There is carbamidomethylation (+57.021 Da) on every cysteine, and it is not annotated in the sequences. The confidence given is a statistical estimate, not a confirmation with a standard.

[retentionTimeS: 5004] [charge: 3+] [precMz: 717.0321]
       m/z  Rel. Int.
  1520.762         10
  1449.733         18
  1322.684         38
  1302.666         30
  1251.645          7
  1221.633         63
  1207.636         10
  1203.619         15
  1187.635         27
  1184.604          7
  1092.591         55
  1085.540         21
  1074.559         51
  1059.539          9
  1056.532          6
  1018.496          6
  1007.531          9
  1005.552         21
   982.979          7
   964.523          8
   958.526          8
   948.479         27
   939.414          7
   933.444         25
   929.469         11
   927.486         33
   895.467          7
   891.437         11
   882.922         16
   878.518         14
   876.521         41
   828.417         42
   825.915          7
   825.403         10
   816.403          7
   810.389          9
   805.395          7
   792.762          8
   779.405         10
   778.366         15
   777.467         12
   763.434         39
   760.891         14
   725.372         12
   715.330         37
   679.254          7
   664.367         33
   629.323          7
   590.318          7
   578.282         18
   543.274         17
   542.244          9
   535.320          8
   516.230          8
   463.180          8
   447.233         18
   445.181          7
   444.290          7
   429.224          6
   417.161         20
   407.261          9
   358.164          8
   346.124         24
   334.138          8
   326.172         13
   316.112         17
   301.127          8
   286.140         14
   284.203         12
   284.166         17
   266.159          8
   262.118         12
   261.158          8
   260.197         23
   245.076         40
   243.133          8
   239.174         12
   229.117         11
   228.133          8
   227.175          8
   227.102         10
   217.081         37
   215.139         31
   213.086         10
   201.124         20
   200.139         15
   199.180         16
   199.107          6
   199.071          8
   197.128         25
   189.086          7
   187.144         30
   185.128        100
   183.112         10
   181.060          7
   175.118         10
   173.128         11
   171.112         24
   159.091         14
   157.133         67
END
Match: LAVTDEAFDLFVLHMYHK
How sure: 99%
PTMs: none
Formula: C101H149N23O27S
Precursor mass error: +1.4 ppm
Share of listed intensity explained: 37%
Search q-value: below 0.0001
Taxon: Nasonia vitripennis
Neutral mass: 2148.074 Da
Peak labels: 185.128 b2 | 157.133 a2 | 1074.559 y8 | 828.417 y6 | 715.330 y5 | 927.486 y7 | 1302.666 y10 | 1187.635 y9 | 933.444 b16^2 | 346.124 int(TDE) | 417.161 int(TDEA) | 578.282 y4 | 1449.733 y11 | 447.233 y3 | 316.112 int(DEA) | 882.922 y14^2 | 760.891 y12^2 | 725.372 y11^2 | 825.403 y13^2 | 1520.762 y12 | 463.180 int(DEAF) | 334.138 int(AFD) | 266.159 y2-H2O | 358.164 y5^2 | 629.323 b6 | 982.979 y16^2 | 816.403 y13-H2O^2 | 1018.496 y17^2 | 429.224 y3-H2O

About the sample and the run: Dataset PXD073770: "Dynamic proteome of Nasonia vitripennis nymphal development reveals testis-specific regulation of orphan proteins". Taxon: Nasonia vitripennis. Protein digestion was performed with trypsin. What were the spectra measured on? Q Exactive HF.